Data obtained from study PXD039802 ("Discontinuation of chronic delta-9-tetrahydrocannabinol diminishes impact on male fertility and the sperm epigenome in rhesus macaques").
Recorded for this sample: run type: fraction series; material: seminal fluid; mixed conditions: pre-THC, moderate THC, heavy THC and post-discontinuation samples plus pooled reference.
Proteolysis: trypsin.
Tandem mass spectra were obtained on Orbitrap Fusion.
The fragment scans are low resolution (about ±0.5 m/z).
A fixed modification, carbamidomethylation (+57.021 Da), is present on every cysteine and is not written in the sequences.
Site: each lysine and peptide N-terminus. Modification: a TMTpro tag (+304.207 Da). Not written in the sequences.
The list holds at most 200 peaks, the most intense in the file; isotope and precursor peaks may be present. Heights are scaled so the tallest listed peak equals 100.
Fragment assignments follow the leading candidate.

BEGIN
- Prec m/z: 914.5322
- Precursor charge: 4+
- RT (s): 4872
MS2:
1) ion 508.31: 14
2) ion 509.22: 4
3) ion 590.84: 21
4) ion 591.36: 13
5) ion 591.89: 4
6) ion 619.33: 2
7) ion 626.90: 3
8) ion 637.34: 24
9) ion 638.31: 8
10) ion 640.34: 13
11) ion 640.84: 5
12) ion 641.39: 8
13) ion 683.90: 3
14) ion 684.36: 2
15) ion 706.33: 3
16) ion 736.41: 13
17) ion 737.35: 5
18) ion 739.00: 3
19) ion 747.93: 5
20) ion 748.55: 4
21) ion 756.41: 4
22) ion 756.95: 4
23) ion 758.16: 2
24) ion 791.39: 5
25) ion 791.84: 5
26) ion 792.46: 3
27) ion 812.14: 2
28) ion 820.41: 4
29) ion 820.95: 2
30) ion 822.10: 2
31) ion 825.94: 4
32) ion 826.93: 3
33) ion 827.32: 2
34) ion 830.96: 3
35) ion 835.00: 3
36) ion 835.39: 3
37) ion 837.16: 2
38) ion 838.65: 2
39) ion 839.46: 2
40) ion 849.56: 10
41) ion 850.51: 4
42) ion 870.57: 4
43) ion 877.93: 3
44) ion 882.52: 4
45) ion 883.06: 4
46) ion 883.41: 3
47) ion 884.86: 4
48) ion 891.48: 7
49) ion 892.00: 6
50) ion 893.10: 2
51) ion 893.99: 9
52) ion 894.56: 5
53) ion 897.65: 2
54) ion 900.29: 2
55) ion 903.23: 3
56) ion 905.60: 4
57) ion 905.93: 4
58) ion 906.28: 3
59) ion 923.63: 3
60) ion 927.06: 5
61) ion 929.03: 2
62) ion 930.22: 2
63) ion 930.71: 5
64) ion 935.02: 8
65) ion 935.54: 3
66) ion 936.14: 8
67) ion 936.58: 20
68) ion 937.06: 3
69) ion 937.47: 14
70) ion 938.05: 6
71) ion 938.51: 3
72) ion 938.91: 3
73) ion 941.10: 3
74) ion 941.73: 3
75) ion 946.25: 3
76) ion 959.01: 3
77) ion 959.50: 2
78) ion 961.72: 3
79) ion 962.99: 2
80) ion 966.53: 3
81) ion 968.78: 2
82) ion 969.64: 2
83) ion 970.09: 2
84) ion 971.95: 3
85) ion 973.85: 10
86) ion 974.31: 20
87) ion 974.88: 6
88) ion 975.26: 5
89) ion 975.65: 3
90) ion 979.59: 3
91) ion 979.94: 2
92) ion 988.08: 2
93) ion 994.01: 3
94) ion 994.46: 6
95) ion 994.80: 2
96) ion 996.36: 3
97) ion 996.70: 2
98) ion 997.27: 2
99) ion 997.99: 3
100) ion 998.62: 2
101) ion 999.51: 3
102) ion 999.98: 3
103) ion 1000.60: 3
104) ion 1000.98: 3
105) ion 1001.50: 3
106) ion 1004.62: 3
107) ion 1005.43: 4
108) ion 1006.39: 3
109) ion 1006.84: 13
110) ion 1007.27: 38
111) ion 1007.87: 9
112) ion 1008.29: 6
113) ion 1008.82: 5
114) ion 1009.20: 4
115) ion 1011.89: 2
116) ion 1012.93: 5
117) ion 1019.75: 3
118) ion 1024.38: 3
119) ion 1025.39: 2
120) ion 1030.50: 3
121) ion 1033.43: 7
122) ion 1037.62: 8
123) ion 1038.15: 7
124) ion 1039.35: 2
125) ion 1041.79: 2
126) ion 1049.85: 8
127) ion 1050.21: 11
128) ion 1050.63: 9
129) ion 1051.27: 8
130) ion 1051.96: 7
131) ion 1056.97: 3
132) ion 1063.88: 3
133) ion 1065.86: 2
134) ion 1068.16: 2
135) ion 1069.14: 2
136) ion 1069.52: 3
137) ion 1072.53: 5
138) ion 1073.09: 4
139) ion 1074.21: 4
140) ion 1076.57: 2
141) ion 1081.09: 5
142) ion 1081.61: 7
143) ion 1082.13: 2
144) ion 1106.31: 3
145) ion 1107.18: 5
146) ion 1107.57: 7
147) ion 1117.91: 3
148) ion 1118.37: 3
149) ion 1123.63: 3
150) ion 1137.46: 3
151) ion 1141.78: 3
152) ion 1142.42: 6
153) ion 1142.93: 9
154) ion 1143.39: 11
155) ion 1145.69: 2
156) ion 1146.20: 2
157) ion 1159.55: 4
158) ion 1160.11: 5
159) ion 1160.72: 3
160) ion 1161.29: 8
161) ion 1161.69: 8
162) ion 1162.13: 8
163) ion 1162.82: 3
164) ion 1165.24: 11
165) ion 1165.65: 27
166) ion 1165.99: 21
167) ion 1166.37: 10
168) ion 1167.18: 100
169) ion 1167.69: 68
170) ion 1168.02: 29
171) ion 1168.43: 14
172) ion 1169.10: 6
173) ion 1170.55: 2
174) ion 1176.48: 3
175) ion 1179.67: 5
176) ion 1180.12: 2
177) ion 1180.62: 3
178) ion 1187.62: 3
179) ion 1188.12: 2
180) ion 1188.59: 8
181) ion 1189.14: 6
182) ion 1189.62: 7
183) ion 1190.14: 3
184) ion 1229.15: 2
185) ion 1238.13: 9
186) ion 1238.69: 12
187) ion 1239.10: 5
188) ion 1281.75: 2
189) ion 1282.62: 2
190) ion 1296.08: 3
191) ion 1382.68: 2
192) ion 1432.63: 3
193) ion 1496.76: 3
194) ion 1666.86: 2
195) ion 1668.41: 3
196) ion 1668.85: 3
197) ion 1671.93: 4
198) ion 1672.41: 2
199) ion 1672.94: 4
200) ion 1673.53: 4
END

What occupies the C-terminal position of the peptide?
It is lysine (K).

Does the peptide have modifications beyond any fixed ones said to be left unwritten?
No modification to report.

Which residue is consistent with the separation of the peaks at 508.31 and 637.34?
The residue mass of glutamate (E) is 129.04, which matches the gap of 129.03.

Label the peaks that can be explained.
508.31 -> y2 +GK | 637.34 -> y3 +E | 736.41 -> y4 +V | 849.56 -> y5 +L | 893.99 -> y10^2 | 1238.69 -> y17^2 | 590.84 -> b5^2 | 640.34 -> b6^2 +V | 1668.85 -> b10 | 935.02 -> b12^2 +LS | 1007.27 -> b19^3 | 1050.21 -> b20^3 +E | 509.22 -> y2 M+1 | 638.31 -> y3 M+1 | 737.35 -> y4 M+1 | 850.51 -> y5 M+1

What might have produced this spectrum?
SIQKDVSQSSLSFQTEKLVEGK (prob. 99%)

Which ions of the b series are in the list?
b5, b6, b10, b12, b19 and b20.

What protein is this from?
Semenogelin-2 (SEMG2, Q95196), residues 608 to 629; number of other genes with the same peptide: 1.

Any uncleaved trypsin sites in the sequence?
2, C-terminal to K4 and K17.

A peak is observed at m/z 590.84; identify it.
What appears at m/z 590.84 is b5^2, namely the first 5 residues (SIQKD), charge 2+.